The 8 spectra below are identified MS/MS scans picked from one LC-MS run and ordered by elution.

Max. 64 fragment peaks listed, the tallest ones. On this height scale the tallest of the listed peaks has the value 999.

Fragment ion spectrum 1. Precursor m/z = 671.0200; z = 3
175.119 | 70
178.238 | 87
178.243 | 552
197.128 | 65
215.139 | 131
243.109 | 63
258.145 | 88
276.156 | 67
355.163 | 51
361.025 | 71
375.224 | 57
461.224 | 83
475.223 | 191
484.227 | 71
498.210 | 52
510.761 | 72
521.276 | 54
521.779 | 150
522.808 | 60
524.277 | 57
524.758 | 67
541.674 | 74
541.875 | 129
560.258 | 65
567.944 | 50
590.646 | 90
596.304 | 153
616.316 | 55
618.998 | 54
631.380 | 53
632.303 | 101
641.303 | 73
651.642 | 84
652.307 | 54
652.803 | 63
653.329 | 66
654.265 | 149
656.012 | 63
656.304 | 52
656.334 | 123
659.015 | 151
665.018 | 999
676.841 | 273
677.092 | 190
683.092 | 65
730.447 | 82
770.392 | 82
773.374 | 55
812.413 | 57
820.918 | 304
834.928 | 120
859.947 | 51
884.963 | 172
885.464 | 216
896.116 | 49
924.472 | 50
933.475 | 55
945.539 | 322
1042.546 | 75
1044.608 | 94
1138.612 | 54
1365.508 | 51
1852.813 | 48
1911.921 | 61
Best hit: ELKTNEDHVSQVQKVEK - confident, 99%
Peaks accounted for: 215.139 a2 | 258.145 y2-H2O | 276.156 y2 | 375.224 y3 | 475.223 b8-H2O^2 | 484.227 b8^2 | 522.808 y9^2 | 524.758 b9-H2O^2 | 631.380 y5 | 632.303 b11-H2O^2 | 641.303 b11^2 | 665.018 prec-H2O^3 | 730.447 y6 | 770.392 y13^2 | 820.918 y14^2 | 859.947 b15-NH3^2 | 884.963 y15^2 | 885.464 y15^2 M+1 | 945.539 y8 | 1044.608 y9

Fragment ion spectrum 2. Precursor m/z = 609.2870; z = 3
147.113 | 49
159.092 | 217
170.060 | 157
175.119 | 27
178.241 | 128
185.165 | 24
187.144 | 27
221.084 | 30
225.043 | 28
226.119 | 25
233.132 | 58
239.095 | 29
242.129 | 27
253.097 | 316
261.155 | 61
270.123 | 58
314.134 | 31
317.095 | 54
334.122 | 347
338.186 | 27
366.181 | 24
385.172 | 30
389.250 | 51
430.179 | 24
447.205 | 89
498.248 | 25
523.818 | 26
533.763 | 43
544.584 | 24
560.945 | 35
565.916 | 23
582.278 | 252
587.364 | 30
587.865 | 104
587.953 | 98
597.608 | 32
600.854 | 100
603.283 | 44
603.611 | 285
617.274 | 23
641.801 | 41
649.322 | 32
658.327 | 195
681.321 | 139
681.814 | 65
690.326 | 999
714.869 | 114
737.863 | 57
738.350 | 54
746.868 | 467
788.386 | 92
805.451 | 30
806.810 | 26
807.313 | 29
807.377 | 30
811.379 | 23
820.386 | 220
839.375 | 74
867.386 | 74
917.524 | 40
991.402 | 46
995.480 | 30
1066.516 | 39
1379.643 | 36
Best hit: WM(+15.99)IPSEAKESM(+15.99)DKNK - confident, 99%
Peaks accounted for: 147.113 y1 | 159.092 imm. W | 261.155 y2 | 270.123 b2-CH4SO | 314.134 internal-PSE | 334.122 b2 | 385.172 internal-PSEA | 389.250 y3 | 447.205 b3 | 498.248 y8^2 | 533.763 y9^2 | 587.953 prec-CH4SO^3 | 603.283 prec-H2O^3 | 603.611 prec-NH3^3 | 641.801 y11^2 | 658.327 y12-CH4SO^2 | 681.321 y12-H2O^2 | 681.814 y12-NH3^2 | 690.326 y12^2 | 714.869 y13-CH4SO^2 | 737.863 y13-H2O^2 | 738.350 y6 | 746.868 y13^2 | 788.386 y14-CH4SO^2 | 811.379 y14-H2O^2 | 820.386 y14^2 | 867.386 y7 | 995.480 y8 | 1066.516 y9 | 1379.643 y12

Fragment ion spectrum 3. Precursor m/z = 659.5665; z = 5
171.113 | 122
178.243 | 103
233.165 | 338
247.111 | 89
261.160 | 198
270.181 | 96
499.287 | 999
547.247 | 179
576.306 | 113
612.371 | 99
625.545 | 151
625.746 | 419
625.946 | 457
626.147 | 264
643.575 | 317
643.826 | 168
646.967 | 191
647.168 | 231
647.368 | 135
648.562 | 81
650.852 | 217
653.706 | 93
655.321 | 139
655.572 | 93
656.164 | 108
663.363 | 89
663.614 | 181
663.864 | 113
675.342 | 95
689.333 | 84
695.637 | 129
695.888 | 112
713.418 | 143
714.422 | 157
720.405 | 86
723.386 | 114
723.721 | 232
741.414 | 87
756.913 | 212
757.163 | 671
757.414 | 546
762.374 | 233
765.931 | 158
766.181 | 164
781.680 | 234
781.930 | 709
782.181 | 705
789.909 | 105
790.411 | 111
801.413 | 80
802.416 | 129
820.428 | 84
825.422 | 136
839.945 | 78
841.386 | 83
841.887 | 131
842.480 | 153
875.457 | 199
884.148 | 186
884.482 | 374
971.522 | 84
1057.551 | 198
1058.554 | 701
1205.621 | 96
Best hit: GLVM(+15.99)VKPGSIKPHQKVEAQVYILSKEEGGR - fairly confident, 90%
Peaks accounted for: 171.113 b2 | 270.181 b3 | 547.247 y5 | 576.306 y10^2 | 625.545 y28^5 | 625.746 y28^5 M+1 | 625.946 y28^5 M+2 | 626.147 y28^5 M+3 | 656.164 prec-NH3^5 | 675.342 y6 | 723.386 y19^3 | 723.721 y19^3 M+1 | 762.374 y7 | 789.909 y14^2 | 790.411 y14^2 M+1 | 875.457 y8 | 884.148 y24^3 | 884.482 y24^3 M+1 | 971.522 y9-NH3

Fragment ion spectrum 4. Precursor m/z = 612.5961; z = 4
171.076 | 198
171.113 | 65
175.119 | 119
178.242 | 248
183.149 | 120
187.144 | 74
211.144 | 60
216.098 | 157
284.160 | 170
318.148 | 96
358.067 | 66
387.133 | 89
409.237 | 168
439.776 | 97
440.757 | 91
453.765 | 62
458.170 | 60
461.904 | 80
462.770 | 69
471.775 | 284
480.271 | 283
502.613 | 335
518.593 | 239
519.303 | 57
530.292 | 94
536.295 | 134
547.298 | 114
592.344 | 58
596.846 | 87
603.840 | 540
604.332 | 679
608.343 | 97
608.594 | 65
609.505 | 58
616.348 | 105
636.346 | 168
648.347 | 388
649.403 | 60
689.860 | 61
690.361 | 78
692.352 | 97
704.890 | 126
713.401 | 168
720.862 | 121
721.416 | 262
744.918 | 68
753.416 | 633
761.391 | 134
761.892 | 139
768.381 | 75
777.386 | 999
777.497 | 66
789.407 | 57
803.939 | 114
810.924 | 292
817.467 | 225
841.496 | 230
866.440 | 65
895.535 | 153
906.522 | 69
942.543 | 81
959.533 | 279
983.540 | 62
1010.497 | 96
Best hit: M(+15.99)GLKGPLKTPIAAGHPSM(+15.99)NLLLR - fairly confident, 90%
Peaks accounted for: 175.119 y1 | 318.148 b3 | 462.770 b9-H2O^2 | 471.775 b9^2 | 480.271 y8^2 | 502.613 y14^3 | 536.295 y15^3 | 547.298 internal-PIAAGH | 608.343 prec-NH3^4 | 608.594 prec-NH3^4 M+1 | 616.348 y12-CH4SO^2 | 648.347 y12^2 | 649.403 b7-CH4SO | 704.890 y13^2 | 713.401 b7 | 721.416 y14-CH4SO^2 | 744.918 b15^2 | 753.416 y14^2 | 777.497 b8-CH4SO | 803.939 y15^2 | 841.496 b8 | 895.535 y8-CH4SO | 942.543 b9 | 959.533 y8

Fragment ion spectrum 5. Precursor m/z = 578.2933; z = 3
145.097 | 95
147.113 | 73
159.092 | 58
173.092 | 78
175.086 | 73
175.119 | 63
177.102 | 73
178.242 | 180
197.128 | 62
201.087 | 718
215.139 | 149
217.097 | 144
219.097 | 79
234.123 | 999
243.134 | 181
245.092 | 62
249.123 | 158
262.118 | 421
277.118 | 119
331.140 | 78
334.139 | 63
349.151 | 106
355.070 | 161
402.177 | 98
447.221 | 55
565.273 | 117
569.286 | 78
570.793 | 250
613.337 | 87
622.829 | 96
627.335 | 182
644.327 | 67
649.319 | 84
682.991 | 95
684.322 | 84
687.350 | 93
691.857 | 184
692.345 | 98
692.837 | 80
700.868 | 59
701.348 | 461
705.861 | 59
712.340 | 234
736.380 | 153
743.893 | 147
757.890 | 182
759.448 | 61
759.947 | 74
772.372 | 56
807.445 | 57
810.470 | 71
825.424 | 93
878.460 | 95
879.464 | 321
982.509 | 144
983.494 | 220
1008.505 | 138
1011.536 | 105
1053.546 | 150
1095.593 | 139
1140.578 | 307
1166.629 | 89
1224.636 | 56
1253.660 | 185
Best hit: NFSAGGHKVGLGFELEA - fairly confident, 90%
Peaks accounted for: 201.087 y2-H2O | 219.097 y2 | 234.123 a2 | 245.092 b2-NH3 | 262.118 b2 | 331.140 b3-H2O | 334.139 internal-GFE | 349.151 b3 | 402.177 b4-H2O | 447.221 internal-LGFE | 692.345 b14-H2O^2 | 692.837 b14-NH3^2 | 701.348 b14^2 | 736.380 y15^2 | 757.890 b15^2

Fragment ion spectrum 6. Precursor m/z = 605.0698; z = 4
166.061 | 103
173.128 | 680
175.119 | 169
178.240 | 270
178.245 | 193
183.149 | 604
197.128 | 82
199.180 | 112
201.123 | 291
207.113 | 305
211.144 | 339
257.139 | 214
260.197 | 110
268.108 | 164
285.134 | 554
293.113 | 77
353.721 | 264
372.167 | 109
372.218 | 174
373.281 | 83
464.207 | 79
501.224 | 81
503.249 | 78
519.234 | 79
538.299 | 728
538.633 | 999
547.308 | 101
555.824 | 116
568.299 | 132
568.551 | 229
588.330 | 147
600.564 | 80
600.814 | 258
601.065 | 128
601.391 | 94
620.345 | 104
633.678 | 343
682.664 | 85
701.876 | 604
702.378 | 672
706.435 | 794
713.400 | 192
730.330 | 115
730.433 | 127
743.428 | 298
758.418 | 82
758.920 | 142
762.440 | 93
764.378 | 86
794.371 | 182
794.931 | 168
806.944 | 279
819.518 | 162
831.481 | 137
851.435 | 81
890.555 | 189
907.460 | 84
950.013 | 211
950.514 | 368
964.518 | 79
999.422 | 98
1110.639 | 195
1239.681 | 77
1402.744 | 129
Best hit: FHSFPNVYHELSKTELDILK - confident, 99%
Peaks accounted for: 257.139 a2 | 260.197 y2 | 285.134 b2 | 372.167 b3 | 373.281 y3 | 501.224 b4-H2O | 519.234 b4 | 568.299 y19^4 | 568.551 y19^4 M+1 | 600.564 prec-H2O^4 | 600.814 prec-NH3^4 | 601.065 prec-NH3^4 M+1 | 601.391 y5 | 633.678 y16^3 | 713.400 y12^2 | 730.330 b6 | 730.433 y6 | 794.931 y13^2 | 831.481 y7 | 950.013 y16^2 | 950.514 y16^2 M+1

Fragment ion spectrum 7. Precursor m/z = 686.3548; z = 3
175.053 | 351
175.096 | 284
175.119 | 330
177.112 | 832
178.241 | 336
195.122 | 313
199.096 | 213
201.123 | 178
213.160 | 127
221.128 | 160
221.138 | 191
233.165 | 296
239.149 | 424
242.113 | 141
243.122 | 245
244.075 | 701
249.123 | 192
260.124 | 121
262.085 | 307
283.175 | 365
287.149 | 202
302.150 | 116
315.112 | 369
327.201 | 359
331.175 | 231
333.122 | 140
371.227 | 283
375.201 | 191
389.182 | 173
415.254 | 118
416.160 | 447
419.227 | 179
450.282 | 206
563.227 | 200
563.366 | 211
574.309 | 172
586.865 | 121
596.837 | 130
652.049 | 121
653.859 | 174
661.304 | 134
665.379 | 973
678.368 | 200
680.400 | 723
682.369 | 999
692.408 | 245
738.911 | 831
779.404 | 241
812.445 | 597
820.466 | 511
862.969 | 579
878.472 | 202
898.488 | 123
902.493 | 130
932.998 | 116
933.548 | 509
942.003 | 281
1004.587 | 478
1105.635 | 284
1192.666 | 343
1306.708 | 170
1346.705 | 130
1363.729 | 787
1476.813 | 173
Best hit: M(+15.99)SATFIGNNTAIQELFKR - fairly confident, 90%
Peaks accounted for: 175.119 y1 | 242.113 b3-CH4SO | 450.282 y3 | 563.366 y4 | 692.408 y5 | 820.466 y6 | 933.548 y7 | 1004.587 y8 | 1105.635 y9

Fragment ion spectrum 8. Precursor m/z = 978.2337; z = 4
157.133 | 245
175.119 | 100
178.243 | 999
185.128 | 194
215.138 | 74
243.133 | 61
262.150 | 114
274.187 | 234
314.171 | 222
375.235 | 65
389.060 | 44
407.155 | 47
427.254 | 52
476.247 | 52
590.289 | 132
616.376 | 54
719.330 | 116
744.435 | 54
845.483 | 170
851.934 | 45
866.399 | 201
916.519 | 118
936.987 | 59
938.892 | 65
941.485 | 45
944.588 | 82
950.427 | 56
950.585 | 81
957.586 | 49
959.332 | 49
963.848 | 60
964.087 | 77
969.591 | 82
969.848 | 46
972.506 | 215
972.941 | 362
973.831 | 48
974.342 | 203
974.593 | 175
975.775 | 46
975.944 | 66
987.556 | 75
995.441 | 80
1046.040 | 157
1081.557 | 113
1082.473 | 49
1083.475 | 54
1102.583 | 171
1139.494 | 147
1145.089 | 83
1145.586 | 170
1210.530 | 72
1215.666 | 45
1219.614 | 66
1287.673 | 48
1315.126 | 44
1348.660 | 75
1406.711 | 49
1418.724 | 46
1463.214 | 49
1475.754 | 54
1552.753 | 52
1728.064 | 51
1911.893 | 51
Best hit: ALEIFAYALQYFKEQALKELSDQAGSEFENSDVR - fairly confident, 90%
Peaks accounted for: 157.133 a2 | 175.119 y1 | 185.128 b2 | 274.187 y2 | 314.171 b3 | 427.254 b4 | 476.247 y4 | 590.289 y5 | 719.330 y6 | 866.399 y7 | 972.506 b26^3 | 995.441 y8 | 1082.473 y9 | 1083.475 y9 M+1 | 1102.583 b10-H2O | 1139.494 y10 | 1210.530 y11

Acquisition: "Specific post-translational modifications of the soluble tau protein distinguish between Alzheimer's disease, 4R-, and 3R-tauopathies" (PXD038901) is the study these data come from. Sample species: Homo sapiens. Recorded for this sample: material: post mortem brain cortex. The peptides come from proteins digested with trypsin. Mass spectrometer Orbitrap Fusion Lumos, fragmentation HCD.